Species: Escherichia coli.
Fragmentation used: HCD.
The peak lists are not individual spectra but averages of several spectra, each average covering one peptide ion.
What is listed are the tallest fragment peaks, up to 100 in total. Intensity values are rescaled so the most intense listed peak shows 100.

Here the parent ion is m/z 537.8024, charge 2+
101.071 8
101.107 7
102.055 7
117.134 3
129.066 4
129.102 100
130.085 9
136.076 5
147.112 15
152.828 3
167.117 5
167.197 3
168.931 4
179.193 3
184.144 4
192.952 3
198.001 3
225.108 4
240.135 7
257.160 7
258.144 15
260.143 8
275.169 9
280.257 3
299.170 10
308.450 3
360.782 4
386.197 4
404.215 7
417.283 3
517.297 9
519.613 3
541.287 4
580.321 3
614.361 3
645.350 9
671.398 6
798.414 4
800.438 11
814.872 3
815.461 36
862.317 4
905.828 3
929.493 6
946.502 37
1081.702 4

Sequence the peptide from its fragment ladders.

A neutral mass of 1073.590 Da follows from the precursor at m/z 537.8024 with charge 2+.

y-ion ladder, read starting at the C-terminus, from H2O plus a proton (19.018):
y1 147.112: +128.094 = K
y2 275.169: +128.057 = Q
y3 404.215: +129.046 = E
y4 517.297: +113.082 = L/I
y5 645.350: +128.053 = Q
y7 815.461: +170.111 = a mass that would fit A + V, or G + L/I
y8 946.502: +131.041 = M
Step from the last y ion to MH+: 128.10 = K

For the b series, read from the N-terminus and start from a proton (1.007):
b2 260.143: +259.136 = a mass that would fit K + M
b? 671.398: +411.255 = a stretch of undetermined residues
b? 800.438: +129.040 = E
Gap between the last b ion and the whole peptide (MH+, less water): 256.15 = a mass that would fit K + Q

Partial sequence: KM<170.111>QLEQK. L = Leu or Ile.

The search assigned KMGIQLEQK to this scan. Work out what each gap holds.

170.111: GI, 170.106 by calculation
Calculated mass 1073.590 Da; observed 1073.590 Da.

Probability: 0.99
Peak identities: 101.071 = Q immonium | 101.107 = a1 | 102.055 = E immonium | 129.102 = y1-H2O | 130.085 = y1-NH3 | 147.112 = y1 | 257.160 = y2-H2O | 258.144 = y2-NH3 | 260.143 = b2 | 275.169 = y2 | 299.170 = internal-GIQ | 386.197 = y3-H2O | 404.215 = y3 | 517.297 = y4 | 541.287 = b5-NH3 | 645.350 = y5 | 671.398 = b6 | 800.438 = b7 | 815.461 = y7 | 929.493 = y8-NH3 | 946.502 = y8